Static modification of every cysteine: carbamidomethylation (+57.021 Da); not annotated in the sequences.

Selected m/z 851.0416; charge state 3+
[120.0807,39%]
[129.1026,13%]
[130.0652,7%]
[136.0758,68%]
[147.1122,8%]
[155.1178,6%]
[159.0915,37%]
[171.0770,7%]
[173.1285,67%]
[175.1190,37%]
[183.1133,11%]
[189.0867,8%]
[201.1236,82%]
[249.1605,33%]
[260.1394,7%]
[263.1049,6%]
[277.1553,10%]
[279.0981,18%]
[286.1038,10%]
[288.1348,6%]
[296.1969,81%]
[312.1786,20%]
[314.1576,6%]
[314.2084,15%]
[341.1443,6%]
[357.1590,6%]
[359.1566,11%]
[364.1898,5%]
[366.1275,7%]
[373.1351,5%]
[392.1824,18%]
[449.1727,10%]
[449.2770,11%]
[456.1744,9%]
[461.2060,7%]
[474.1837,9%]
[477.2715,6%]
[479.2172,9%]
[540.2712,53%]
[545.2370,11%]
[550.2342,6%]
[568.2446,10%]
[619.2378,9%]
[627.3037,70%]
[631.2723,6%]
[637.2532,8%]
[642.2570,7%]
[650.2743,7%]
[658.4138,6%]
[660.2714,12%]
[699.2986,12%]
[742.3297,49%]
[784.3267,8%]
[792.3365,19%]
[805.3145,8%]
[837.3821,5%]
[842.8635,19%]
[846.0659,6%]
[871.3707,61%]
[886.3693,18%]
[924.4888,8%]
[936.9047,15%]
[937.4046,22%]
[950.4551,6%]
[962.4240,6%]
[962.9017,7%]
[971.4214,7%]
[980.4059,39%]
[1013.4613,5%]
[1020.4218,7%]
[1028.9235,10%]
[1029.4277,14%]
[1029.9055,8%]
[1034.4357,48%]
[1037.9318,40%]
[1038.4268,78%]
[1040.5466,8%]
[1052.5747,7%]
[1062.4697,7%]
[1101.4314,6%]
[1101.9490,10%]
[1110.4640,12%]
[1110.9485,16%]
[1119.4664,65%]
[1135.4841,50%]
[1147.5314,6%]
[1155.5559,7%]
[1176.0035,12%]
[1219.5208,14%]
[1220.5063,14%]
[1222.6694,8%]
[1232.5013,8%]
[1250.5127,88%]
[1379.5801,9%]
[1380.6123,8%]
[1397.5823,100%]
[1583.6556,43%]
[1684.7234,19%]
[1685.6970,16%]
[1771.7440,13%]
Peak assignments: y1 (175.1190), y2 (312.1786), y4 (540.2712), y5 (627.3037), y5²⁺ (314.1576), y6 (742.3297), y7 (871.3707), y8 (1034.4357), y9 (1135.4841), y9²⁺ (568.2446), y10 (1250.5127), y11 (1397.5823), y11²⁺ (699.2986), y12 (1583.6556), y12²⁺ (792.3365), y13 (1684.7234), y13²⁺ (842.8635), y14 (1771.7440), y14²⁺ (886.3693), y15²⁺ (936.9047), y16²⁺ (980.4059), y17²⁺ (1037.9318), y18²⁺ (1119.4664), y19²⁺ (1176.0035), y20²⁺ (1219.5208), b2 (201.1236), b3 (314.2084), b4 (477.2715), y10-H2O (1232.5013), y11-H2O (1379.5801), y16-H2O²⁺ (971.4214), y17-H2O²⁺ (1028.9235), y17-NH3²⁺ (1029.4277), y18-H2O²⁺ (1110.4640), y18-NH3²⁺ (1110.9485), b2-H2O (183.1133), b3-H2O (296.1969), b9-H2O (950.4551), a2 (173.1285), a4 (449.2770), internal-ST-H2O (171.0770), internal-ST (189.0867), internal-IY-CO (249.1605), internal-TW-CO (260.1394), internal-FD (263.1049), internal-IY (277.1553), internal-YD (279.0981), internal-TW (288.1348), internal-SIY (364.1898), internal-YDS (366.1275), internal-IYD (392.1824), internal-SIYD (479.2172), internal-TWFD (550.2342), immonium F (120.0807), immonium Y (136.0758), immonium W (159.0915), y15²⁺ M+1 (937.4046), y17²⁺ M+1 (1038.4268)
ID: LSIYDSTSTWFDTYEDSPMHR - almost certain
Mods: none
Formula: C113H159N27O39S
Calculated mass: 2550.1009 Da
From protein: DNA (cytosine-5)-methyltransferase 1 (Dnmt1, P13864)
Protein positions: 392-412
Species: Mus musculus
Stretches of unproven order: P18-M19

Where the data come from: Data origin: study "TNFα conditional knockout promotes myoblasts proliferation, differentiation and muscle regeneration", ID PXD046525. Organism: Mus musculus. Sample details: material: primary myoblasts; genotype: floxed control (Tnf flox); time: 2 days differentiation; extract: nuclear protein fraction. Digestion enzyme: trypsin. Acquisition: HCD on Orbitrap Exploris 480.